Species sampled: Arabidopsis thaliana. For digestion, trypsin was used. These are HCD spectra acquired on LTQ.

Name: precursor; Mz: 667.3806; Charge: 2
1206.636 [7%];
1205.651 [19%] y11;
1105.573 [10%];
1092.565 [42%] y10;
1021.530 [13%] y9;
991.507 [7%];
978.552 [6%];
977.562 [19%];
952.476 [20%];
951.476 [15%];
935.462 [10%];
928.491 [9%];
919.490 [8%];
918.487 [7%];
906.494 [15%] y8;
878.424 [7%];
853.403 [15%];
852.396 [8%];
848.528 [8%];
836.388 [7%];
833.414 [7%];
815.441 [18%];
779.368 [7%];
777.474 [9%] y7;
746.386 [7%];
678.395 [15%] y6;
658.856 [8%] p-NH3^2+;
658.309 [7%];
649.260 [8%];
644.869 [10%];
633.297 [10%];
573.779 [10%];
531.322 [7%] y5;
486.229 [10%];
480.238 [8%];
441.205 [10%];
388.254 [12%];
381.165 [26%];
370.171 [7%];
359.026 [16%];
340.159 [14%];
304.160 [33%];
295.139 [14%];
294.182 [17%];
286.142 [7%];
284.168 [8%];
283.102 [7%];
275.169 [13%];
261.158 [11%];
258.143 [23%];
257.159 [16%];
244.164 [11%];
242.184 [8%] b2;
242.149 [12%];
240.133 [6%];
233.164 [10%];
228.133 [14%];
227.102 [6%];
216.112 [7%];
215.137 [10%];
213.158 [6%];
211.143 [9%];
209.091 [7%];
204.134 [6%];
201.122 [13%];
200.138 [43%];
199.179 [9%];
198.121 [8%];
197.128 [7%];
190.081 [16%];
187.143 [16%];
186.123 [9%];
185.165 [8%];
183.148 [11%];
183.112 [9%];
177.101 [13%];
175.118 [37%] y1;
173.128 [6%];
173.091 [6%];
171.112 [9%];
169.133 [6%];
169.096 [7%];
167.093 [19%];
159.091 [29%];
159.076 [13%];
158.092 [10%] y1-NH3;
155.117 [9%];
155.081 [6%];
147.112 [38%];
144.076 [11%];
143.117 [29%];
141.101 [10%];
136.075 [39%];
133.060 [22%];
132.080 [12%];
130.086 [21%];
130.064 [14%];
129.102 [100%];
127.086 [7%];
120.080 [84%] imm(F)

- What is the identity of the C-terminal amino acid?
  Arginine, written R.

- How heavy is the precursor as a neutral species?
  Result 1332.747 Da; calc: (m/z − 1.00728) × 2.

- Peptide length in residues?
  12 residues.

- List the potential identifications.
  1. KLADEVFSIVGR (0.99)